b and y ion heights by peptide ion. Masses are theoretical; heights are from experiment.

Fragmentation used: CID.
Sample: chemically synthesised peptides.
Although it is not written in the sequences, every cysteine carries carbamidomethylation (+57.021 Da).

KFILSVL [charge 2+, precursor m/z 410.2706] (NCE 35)
132.102|19 = y1
231.170|8 = y2
276.171|1 = b2
318.202|10 = y3
344.723|5 = b6^2
389.255|8 = b3
431.286|9 = y4
502.339|16 = b4
544.370|2 = y5
589.371|12 = b5
688.439|100 = b6

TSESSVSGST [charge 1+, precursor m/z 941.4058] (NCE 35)
351.151|4 = y4
405.162|7 = b4
450.219|11 = y5
492.194|9 = b5
537.251|43 = y6
591.262|62 = b6
624.284|38 = y7
678.294|27 = b7
735.316|39 = b8
753.326|25 = y8
822.348|100 = b9
840.358|5 = y9

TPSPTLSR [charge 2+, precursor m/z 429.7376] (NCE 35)
175.119|5 = y1
199.108|66 = b2
238.645|6 = y4^2
262.151|8 = y2
286.140|22 = b3
287.171|20 = y5^2
330.687|86 = y6^2
375.235|8 = y3
379.214|100 = y7^2
383.193|4 = b4
476.283|18 = y4
573.336|86 = y5
597.324|3 = b6
660.367|81 = y6
684.356|2 = b7
757.420|5 = y7

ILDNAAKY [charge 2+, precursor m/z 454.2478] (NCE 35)
182.081|16 = y1
227.175|26 = b2
310.176|9 = y2
341.164|5 = y6^2
342.202|9 = b3
363.711|2 = b7^2
381.213|12 = y3
397.706|3 = y7^2
527.282|7 = b5
566.293|10 = y5
598.320|11 = b6
681.320|100 = y6
726.414|25 = b7
794.404|14 = y7

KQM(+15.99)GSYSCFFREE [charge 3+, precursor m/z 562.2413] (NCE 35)
231.112|2 = b4^2
277.103|3 = y2
290.640|2 = y4^2
356.160|2 = b6^2
364.174|12 = y5^2
399.676|9 = b7^2
404.196|1 = b3
433.204|18 = y3
444.189|15 = y6^2
479.691|55 = b8^2
487.705|10 = y7^2
548.250|4 = b5
553.226|33 = b9^2
580.273|43 = y4
612.753|3 = y9^2
626.760|21 = b10^2
641.264|2 = y10^2
704.810|23 = b11^2
711.313|11 = b6
714.782|4 = y11^2
727.341|35 = y5
769.332|100 = b12^2
778.811|7 = y12^2
798.345|7 = b7
887.372|6 = y6
958.376|6 = b8
974.404|2 = y7

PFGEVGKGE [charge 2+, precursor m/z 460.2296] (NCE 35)
148.060|3 = y1
205.082|6 = y2
245.128|26 = b2
302.150|6 = b3
333.177|3 = y3
358.192|3 = b7^2
386.703|5 = b8^2
390.198|21 = y4
411.703|5 = y8^2
431.193|20 = b4
489.267|23 = y5
530.261|12 = b5
587.282|4 = b6
618.309|6 = y6
675.331|100 = y7
715.377|12 = b7
772.399|5 = b8
822.399|21 = y8

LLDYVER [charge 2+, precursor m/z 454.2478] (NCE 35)
175.119|1 = y1
227.175|25 = b2
304.162|3 = y2
342.202|9 = b3
403.230|8 = y3
505.266|2 = b4
566.293|11 = y4
604.334|2 = b5
681.320|100 = y5
733.377|1 = b6
794.404|5 = y6

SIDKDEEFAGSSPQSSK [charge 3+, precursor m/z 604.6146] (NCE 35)
201.123|6 = b2
234.145|2 = y2
273.648|2 = y5^2
316.150|1 = b3
317.164|3 = y6^2
321.177|8 = y3
360.680|3 = y7^2
389.190|8 = y8^2
409.182|7 = b7^2
424.709|17 = y9^2
444.245|7 = b4
449.235|3 = y4
482.717|35 = b8^2
498.243|13 = y10^2
518.235|100 = b9^2
546.288|85 = y5
559.272|4 = b5
590.262|25 = b11^2
633.320|48 = y6
682.304|1 = b13^2
684.799|3 = y13^2
688.315|2 = b6
720.352|30 = y7
746.334|13 = b14^2
748.847|3 = y14^2
777.374|97 = y8
789.850|3 = b15^2
806.360|23 = y15^2
817.357|25 = b7
833.366|9 = b16^2
848.411|15 = y9
964.426|29 = b8
995.479|3 = y10
1035.463|13 = b9
1092.484|2 = b10
1179.516|3 = b11

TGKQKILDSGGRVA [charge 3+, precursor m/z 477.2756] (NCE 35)
159.076|4 = b2
272.166|2 = b5^2
273.653|4 = y6^2
287.171|6 = b3
328.708|26 = b6^2
345.224|1 = y3
385.250|65 = b7^2
387.709|3 = y8^2
402.246|13 = y4
415.230|13 = b4
442.764|58 = b8^2
444.251|41 = y9^2
459.267|52 = y5
486.280|4 = b9^2
508.298|11 = y10^2
514.790|2 = b10^2
543.325|13 = b5
546.299|100 = y6
572.328|18 = y11^2
621.352|3 = b12^2
636.375|19 = y12^2
656.409|19 = b6
661.326|88 = y7
664.886|11 = y13^2
670.886|8 = b13^2
769.493|6 = b7
774.410|26 = y8
884.520|2 = b8
887.495|4 = y9

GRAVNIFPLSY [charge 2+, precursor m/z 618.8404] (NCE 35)
182.081|2 = y1
269.113|15 = y2
384.235|4 = b4
428.245|9 = b8^2
479.250|86 = y4
484.787|11 = b9^2
498.278|2 = b5
528.303|52 = b10^2
590.330|3 = y10^2
611.362|26 = b6
626.318|18 = y5
739.403|1 = y6
758.431|100 = b7
853.445|2 = y7
968.568|25 = b9
1055.600|7 = b10

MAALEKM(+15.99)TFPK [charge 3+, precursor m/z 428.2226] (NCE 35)
203.085|6 = b2
244.166|2 = y2
274.122|2 = b3
384.210|2 = y6^2
391.234|2 = y3
448.731|3 = y7^2
505.273|8 = y8^2
540.792|48 = y9^2
568.778|1 = b10^2
576.310|100 = y10^2